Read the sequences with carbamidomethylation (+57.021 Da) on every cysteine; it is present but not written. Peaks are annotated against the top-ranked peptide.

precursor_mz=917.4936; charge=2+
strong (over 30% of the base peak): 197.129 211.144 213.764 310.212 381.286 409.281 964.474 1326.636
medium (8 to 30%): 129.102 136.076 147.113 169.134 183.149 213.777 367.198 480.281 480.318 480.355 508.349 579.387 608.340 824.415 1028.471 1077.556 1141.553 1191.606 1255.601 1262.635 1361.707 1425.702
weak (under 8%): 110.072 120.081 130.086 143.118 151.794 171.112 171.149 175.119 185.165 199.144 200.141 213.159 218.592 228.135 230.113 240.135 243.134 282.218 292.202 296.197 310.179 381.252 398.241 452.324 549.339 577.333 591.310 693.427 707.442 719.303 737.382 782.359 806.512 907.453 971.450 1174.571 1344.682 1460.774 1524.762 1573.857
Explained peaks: y1 +K at 147.11, y2 +Y at 310.18, y3 +G at 367.20, y4 +L at 480.28, y5 +Q at 608.34, y6 +E at 737.38, y7 +S at 824.42, y8 +M[+15.9949] at 971.45, y9 +G at 1028.47, y10 +L at 1141.55, y11 +N at 1255.60, y12 +A at 1326.64, y13 +V at 1425.70, y14 +V at 1524.76, b2 +VP at 197.13, b3 +L at 310.21, b4 +V at 409.28, b5 +V at 508.35, b6 +A at 579.39, b7 +N at 693.43, b8 +L at 806.51, y1-H2O at 129.10, y1-NH3 at 130.09, y5-NH3 at 591.31, y8-CH4SO at 907.45, y9-CH4SO at 964.47, y10-CH4SO at 1077.56, y11-CH4SO at 1191.61, y12-CH4SO at 1262.64, y13-CH4SO at 1361.71, y14-CH4SO at 1460.77, y15-CH4SO at 1573.86, b3-H2O at 292.20, a2 at 169.13, a3 at 282.22, a4 at 381.29, a5 at 480.36, int. VA-CO at 143.12, int. VA at 171.11, int. VV-CO at 171.15, int. PL-CO at 183.15, int. LV-CO at 185.17, int. VV at 199.14, int. NL-CO at 200.14, int. PL at 211.14, int. LV at 213.16, int. NL at 228.14, int. VANL at 398.24, int. PLVVA at 480.32, imm. Y at 136.08
Ranking: {"VPLVVANLGM[+15.9949]SEQLGYK": "99%"}
Monoisotopic mass: 1832.9706 Da
Cleavages seen: 15 of 16
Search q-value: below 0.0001
Protein: BRCA1-A complex subunit Abraxas 1 (ABRAXAS1, Q6UWZ7)
Organism: Homo sapiens
Precursor neutral mass: 1832.973 Da

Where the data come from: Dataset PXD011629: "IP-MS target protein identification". Proteins were cut into peptides with trypsin. Acquired with HCD fragmentation.